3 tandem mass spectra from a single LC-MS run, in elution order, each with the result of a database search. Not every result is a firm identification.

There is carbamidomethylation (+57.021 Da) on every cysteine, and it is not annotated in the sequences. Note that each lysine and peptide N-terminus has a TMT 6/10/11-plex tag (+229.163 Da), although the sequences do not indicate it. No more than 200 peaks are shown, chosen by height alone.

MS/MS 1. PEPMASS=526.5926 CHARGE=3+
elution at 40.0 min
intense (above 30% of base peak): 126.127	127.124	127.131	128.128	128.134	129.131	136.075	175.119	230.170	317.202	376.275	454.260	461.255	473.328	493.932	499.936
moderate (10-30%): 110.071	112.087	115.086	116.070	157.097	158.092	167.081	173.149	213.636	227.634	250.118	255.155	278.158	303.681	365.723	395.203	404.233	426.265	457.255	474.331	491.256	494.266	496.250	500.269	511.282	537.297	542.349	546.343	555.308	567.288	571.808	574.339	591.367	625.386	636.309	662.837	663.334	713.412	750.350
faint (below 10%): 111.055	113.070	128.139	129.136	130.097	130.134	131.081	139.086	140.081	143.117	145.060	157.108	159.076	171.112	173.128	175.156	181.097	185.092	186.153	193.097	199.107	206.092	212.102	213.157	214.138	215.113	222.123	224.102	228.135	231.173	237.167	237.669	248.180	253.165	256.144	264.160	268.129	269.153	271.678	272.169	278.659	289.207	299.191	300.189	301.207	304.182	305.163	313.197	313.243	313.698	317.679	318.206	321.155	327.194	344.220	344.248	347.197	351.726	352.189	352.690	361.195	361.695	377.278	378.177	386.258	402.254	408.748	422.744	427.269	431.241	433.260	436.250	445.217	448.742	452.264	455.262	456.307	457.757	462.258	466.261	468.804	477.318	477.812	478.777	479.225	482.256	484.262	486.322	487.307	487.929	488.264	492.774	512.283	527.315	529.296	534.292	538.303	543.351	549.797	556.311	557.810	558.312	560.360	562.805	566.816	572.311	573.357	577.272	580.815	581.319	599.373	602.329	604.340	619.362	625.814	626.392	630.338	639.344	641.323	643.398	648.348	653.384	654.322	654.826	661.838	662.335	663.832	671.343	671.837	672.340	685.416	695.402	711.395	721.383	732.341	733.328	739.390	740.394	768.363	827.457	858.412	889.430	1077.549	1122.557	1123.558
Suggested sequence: SSGLRNS[Phospho]ATGYR
Reliability: firm, 99%
Modified residues: phosphorylation on S7 | Share of listed intensity explained: 50%
Peak annotations:
y1: 175.12
y3: 395.20
y4: 496.25
y5: 567.29
b1: 317.20
b2: 404.23
b3: 461.26
b4: 574.34
b5++: 365.72
b6++: 422.74
y1-H2O: 157.11
y1-NH3: 158.09
y2-NH3: 321.16
y3-NH3: 378.18
y4-NH3: 479.23
y6-H3PO4: 636.31
y7-H3PO4: 750.35
b5-NH3: 713.41
b6-NH3: 827.46
b7-H3PO4++: 457.26
b8-H3PO4++: 492.77
b10-H3PO4++: 571.81
a1: 289.21
a3: 433.26
a4: 546.34
precursor-H3PO4+++: 493.93
immonium R-NH3: 112.09
immonium Y: 136.08
tag ion: 230.17
tag reporter: 126.13
tag reporter: 127.12
tag reporter: 127.13
tag reporter: 128.13
tag reporter: 128.13
tag reporter: 128.14
tag reporter: 129.13
tag reporter: 129.14
tag reporter: 130.13
tag ion 13C: 231.17
b1 13C: 318.21
b7-H3PO4++ 13C: 457.76
b3 13C: 462.26
precursor-H3PO4+++ 13C: 494.27
b10-H3PO4++ 13C: 572.31

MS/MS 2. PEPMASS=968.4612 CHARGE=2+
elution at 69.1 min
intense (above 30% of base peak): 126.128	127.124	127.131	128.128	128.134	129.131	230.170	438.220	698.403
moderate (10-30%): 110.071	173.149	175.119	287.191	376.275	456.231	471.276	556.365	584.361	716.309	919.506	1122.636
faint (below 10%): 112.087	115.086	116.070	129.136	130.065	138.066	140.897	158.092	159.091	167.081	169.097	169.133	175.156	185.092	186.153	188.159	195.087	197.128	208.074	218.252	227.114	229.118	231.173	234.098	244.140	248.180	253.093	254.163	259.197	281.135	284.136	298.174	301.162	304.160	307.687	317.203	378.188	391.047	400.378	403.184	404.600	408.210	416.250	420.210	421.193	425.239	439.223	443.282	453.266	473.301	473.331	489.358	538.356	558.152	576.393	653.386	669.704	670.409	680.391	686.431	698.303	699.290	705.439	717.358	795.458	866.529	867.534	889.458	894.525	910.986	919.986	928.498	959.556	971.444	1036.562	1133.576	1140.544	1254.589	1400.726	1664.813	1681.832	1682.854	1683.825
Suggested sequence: GPSLNPVLDYDHGS[Phospho]R
Reliability: firm, 99%
Modified residues: phosphorylation on S14 | Share of listed intensity explained: 78%
Peak annotations:
y1: 175.12
b1: 287.19
b3: 471.28
b4: 584.36
b5: 698.40
b6: 795.46
b7: 894.53
b9: 1122.64
b11: 1400.73
y1-NH3: 158.09
y2-H3PO4: 244.14
y3-H3PO4: 301.16
y4-H3PO4: 438.22
y6-H3PO4: 716.31
y10-H3PO4: 1140.54
y11-H3PO4: 1254.59
b3-H2O: 453.27
b5-H2O: 680.39
a1: 259.20
a3: 443.28
a4: 556.37
a5: 670.41
a7: 866.53
int PS-H2O: 167.08
int PV-CO: 169.13
int PS: 185.09
int HG: 195.09
int PV: 197.13
int LD: 229.12
int DH: 253.09
int PSL: 298.17
int PVLD: 425.24
immonium H: 110.07
immonium R-NH3: 112.09
tag ion: 230.17
tag reporter: 126.13
tag reporter: 127.12
tag reporter: 127.13
tag reporter: 128.13
tag reporter: 128.13
tag reporter: 129.13
tag reporter: 129.14
tag ion 13C: 231.17
y4-H3PO4 13C: 439.22
a7 13C: 867.53

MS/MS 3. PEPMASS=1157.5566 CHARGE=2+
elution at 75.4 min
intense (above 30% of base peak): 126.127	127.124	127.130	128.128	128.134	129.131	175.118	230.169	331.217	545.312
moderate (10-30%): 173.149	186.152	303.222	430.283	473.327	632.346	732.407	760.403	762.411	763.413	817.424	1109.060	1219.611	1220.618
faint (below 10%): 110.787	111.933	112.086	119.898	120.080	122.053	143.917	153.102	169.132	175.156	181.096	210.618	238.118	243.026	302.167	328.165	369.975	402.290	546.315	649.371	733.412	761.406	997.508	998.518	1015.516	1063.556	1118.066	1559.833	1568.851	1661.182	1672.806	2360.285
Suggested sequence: TVDSQGPT[Phospho]PVCTPTFLER
Reliability: fair, 80%
Other candidates: TVDSQGPTPVCT[Phospho]PTFLER - speculative, 15%
Positional isomers that this scan does not fully resolve.
Peak annotations, assuming the first:
y1: 175.12
y6: 762.41
y10: 1219.61
b1: 331.22
b2: 430.28
b3: 545.31
b4: 632.35
b5: 760.40
b6: 817.42
b8-H3PO4: 997.51
a1: 303.22
a2: 402.29
a5: 732.41
immonium R-NH3: 112.09
immonium F: 120.08
tag ion: 230.17
tag reporter: 126.13
tag reporter: 127.12
tag reporter: 127.13
tag reporter: 128.13
tag reporter: 128.13
tag reporter: 129.13
b3 13C: 546.32
a5 13C: 733.41
b5 13C: 761.41
y6 13C: 763.41
y10 13C: 1220.62

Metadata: This sample is of Homo sapiens origin. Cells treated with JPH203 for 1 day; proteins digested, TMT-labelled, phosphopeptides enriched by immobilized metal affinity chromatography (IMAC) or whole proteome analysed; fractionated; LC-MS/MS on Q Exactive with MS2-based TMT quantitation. Recorded for this sample: strain: HuCCT1; material: biliary tract cancer cells; extract: IMAC phosphopeptide enrichment. The peptides result from digestion with trypsin. Spectrometer: Q Exactive.